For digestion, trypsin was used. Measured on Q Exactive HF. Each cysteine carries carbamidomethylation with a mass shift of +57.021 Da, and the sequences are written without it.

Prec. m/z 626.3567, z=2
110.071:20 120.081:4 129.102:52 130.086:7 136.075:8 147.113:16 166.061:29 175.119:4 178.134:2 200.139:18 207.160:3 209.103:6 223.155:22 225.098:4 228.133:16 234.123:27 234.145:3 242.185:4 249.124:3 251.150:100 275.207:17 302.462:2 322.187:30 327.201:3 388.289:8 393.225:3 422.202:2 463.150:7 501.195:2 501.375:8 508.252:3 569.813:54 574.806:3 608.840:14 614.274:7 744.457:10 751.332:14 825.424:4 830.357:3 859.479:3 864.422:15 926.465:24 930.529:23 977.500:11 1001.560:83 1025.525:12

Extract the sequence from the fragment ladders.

The precursor sits at m/z 626.3567 with charge 2+, so the neutral mass is 1250.699 Da.

The y series is read from the C-terminus and starts from water plus a proton (19.018):
y1 147.113: +128.095 = K
y2 275.207: +128.094 = K
y3 388.289: +113.082 = L/I
y4 501.375: +113.086 = L/I
y6 744.457: +243.082 = a gap that fits D + Q, or E + N, or G + W (order open)
y7 859.479: +115.022 = D
y8 930.529: +71.050 = A
y9 1001.560: +71.031 = A
Intact peptide (MH+) less the final y ion: 250.15 = a gap that fits H + L/I (order open)

In the b series, reading runs from the N-terminus and begins at a proton (1.007):
b2 251.150: +250.143 = a gap that fits H + L/I (order open)
b3 322.187: +71.037 = A
b4 393.225: +71.038 = A
b5 508.252: +115.027 = D
b7 751.332: +243.080 = a gap that fits D + Q, or E + N (order open)
b8 864.422: +113.090 = L/I
b9 977.500: +113.078 = L/I
Last b -> MH+ - H2O (whole peptide): 256.20 = a mass that would fit K + K

Sequence with mass gaps: <gap 250.143>AAD<gap 243.080>LLKK. L is written for L/I.

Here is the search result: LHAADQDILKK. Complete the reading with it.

250.143 = LH (calculated 250.143)
243.080 = QD (calculated 243.086)
Peptide mass: 1250.698 Da (calculated).

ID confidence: 99%
Interpreted peaks: {"110.071": "imm H", "129.102": "y1-H2O", "130.086": "y1-NH3", "147.113": "y1", "209.103": "internal HA", "223.155": "a2", "242.185": "internal LK", "251.150": "b2", "275.207": "y2", "322.187": "b3", "388.289": "y3", "393.225": "b4", "501.375": "y4", "508.252": "b5", "569.813": "y10++", "744.457": "y6", "751.332": "b7", "859.479": "y7", "864.422": "b8", "930.529": "y8", "977.500": "b9", "1001.560": "y9"}